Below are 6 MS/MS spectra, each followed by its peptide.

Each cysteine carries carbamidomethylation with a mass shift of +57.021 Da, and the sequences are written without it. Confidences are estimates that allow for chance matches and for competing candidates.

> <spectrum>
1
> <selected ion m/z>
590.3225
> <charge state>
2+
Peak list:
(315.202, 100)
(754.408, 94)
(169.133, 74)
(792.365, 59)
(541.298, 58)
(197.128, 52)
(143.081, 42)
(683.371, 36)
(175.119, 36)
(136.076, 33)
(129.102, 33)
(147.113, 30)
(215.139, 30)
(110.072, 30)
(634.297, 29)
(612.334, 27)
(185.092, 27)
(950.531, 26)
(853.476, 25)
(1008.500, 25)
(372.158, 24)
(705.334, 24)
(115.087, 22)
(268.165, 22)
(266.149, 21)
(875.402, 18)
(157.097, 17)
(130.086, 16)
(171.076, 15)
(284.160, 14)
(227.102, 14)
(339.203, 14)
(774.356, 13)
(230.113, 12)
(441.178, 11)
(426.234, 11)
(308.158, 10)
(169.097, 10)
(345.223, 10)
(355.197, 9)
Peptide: AASPVAAAPEPAK 0.99
Elemental formula: C52H86N14O17; Precursor mass error: +0.8 ppm; Intensity explained: 69%
Assignments: 115.087 = a2; 129.102 = y1-18; 130.086 = y1-17; 143.081 = b2; 147.113 = y1; 157.097 = internal SP-28; 169.097 = internal AP; 169.133 = internal PV-28; 185.092 = internal SP; 197.128 = internal PV; 227.102 = internal PE; 230.113 = b3; 266.149 = internal SPV-18; 268.165 = internal PVA; 284.160 = internal SPV; 315.202 = y3; 339.203 = internal PVAA; 355.197 = internal ASPV; 426.234 = b5; 541.298 = y5; 612.334 = y6; 683.371 = y7; 754.408 = y8; 853.476 = y9; 950.531 = y10

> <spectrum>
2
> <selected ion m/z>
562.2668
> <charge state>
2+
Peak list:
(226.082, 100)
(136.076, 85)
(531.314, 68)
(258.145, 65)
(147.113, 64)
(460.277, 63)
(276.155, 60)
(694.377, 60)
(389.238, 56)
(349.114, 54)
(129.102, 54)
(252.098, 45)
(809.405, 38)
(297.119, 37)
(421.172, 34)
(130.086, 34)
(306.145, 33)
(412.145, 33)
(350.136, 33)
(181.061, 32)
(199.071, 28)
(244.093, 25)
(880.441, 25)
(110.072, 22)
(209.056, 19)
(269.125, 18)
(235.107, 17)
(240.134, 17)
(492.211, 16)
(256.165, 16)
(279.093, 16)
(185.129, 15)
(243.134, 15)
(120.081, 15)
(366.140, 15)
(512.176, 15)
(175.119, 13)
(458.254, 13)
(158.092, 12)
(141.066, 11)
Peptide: ENADYAALEK 0.99
Elemental formula: C48H74N12O19; Precursor mass error: -0.2 ppm; Intensity explained: 74%
Assignments: 129.102 = y1-18; 130.086 = y1-17; 136.076 = immonium Y; 147.113 = y1; 185.129 = internal AL; 226.082 = b2-18; 235.107 = internal YA; 243.134 = internal LE; 244.093 = b2; 256.165 = internal AAL; 258.145 = y2-18; 276.155 = y2; 297.119 = b3-18; 306.145 = internal YAA; 350.136 = internal ADY; 389.238 = y3; 412.145 = b4-18; 421.172 = internal ADYA; 460.277 = y4; 531.314 = y5; 694.377 = y6; 809.405 = y7; 880.441 = y8

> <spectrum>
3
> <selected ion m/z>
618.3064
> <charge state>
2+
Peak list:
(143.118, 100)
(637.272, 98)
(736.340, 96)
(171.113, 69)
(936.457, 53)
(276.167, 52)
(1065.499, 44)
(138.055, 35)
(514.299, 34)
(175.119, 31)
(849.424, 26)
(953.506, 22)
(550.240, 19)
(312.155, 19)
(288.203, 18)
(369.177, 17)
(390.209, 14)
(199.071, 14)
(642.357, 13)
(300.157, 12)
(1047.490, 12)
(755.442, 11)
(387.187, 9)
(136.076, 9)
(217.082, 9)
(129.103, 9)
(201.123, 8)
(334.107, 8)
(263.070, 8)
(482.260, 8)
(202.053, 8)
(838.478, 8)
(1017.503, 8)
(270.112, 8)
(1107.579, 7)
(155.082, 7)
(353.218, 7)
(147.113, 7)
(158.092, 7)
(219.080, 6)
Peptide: AVESLVSCGASR 0.99
Elemental formula: C49H86N16O19S; Precursor mass error: +0.5 ppm; Intensity explained: 68%
Assignments: 143.118 = a2; 158.092 = y1-17; 171.113 = b2; 175.119 = y1; 199.071 = internal ES-18; 201.123 = internal SL; 217.082 = internal ES; 300.157 = b3; 369.177 = b4-18; 387.187 = b4; 390.209 = y4; 482.260 = b5-18; 550.240 = y5; 637.272 = y6; 736.340 = y7; 849.424 = y8; 936.457 = y9; 1047.490 = y10-18; 1065.499 = y10

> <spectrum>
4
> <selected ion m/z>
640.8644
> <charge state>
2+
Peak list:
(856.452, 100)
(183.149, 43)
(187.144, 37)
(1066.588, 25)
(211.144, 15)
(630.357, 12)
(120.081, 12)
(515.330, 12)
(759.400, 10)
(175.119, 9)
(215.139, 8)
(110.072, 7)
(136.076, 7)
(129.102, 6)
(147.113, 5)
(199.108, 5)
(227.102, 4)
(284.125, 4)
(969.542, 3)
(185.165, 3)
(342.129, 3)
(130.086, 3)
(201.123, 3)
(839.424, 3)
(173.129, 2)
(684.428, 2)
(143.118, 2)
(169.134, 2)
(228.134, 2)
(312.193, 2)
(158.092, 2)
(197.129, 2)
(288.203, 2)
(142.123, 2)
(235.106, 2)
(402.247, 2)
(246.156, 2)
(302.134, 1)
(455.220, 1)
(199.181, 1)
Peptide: TIPLPEDINLR 0.99
Elemental formula: C57H97N15O18; Precursor mass error: +0.5 ppm; Intensity explained: 82%
Assignments: 158.092 = y1-17; 175.119 = y1; 183.149 = internal IP-28; 187.144 = a2; 197.129 = b2-18; 199.108 = internal PE-28; 211.144 = internal IP; 215.139 = b2; 227.102 = internal PE; 228.134 = internal IN; 288.203 = y2; 312.193 = b3; 342.129 = internal PED; 402.247 = y3; 515.330 = y4; 630.357 = y5; 759.400 = y6; 839.424 = y7-17; 856.452 = y7; 969.542 = y8; 1066.588 = y9

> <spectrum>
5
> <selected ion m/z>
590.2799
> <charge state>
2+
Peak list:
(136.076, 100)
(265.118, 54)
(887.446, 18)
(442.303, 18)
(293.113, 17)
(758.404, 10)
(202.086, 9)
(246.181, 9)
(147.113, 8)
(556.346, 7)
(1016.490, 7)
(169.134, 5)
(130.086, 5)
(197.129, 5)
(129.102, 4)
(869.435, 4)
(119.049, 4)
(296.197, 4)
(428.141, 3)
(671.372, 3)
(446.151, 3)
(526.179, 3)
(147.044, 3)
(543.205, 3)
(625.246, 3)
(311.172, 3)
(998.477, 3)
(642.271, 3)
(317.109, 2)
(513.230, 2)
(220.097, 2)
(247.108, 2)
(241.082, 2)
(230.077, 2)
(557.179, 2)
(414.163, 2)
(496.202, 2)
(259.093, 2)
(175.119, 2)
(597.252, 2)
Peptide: YEESDNPVVK 0.99
Elemental formula: C51H78N12O20; Precursor mass error: -0.2 ppm; Intensity explained: 87%
Assignments: 129.102 = y1-18; 130.086 = y1-17; 136.076 = immonium Y; 147.113 = y1; 169.134 = internal PV-28; 197.129 = internal PV; 230.077 = internal DN; 241.082 = internal EE-18; 246.181 = y2; 259.093 = internal EE; 265.118 = a2; 293.113 = b2; 296.197 = internal PVV; 311.172 = internal NPV; 317.109 = internal SDN; 414.163 = internal SDNP; 442.303 = y4; 446.151 = internal ESDN; 556.346 = y5; 671.372 = y6; 758.404 = y7; 869.435 = y8-18; 887.446 = y8; 998.477 = y9-18; 1016.490 = y9

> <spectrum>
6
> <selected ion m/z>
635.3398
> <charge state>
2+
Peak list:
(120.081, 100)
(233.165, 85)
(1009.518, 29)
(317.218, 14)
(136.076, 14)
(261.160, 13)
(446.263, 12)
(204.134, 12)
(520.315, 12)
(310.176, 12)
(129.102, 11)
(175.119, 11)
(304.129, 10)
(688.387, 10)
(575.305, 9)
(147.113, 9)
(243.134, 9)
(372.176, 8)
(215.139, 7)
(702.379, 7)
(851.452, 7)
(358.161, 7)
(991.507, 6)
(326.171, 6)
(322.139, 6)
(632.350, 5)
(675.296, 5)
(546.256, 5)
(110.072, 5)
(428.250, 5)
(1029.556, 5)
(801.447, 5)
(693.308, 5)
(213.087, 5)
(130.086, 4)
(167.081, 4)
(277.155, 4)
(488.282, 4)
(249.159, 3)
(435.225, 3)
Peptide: FIGTYLEELGK 0.99
Elemental formula: C60H92N12O18; Precursor mass error: -0.2 ppm; Intensity explained: 79%
Assignments: 120.081 = immonium F; 129.102 = y1-18; 130.086 = y1-17; 136.076 = immonium Y; 147.113 = y1; 204.134 = y2; 215.139 = internal LE-28; 233.165 = a2; 243.134 = internal LE; 249.159 = internal YL-28; 261.160 = b2; 277.155 = internal YL; 304.129 = internal GTY-18; 317.218 = y3; 322.139 = internal GTY; 372.176 = internal LEE; 428.250 = y4-18; 435.225 = internal IGTY; 446.263 = y4; 575.305 = y5; 688.387 = y6; 851.452 = y7; 991.507 = y9-18; 1009.518 = y9

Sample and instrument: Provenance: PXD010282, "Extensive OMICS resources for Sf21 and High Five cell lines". Species listed for the study: Spodoptera frugiperda and Trichoplusia ni. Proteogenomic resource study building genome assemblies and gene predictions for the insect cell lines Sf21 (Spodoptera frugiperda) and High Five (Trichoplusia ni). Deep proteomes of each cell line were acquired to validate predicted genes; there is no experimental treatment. The digesting enzyme was trypsin. These are deconvoluted peaks, so an ion of higher charge, the precursor included, can appear at its 1+ m/z.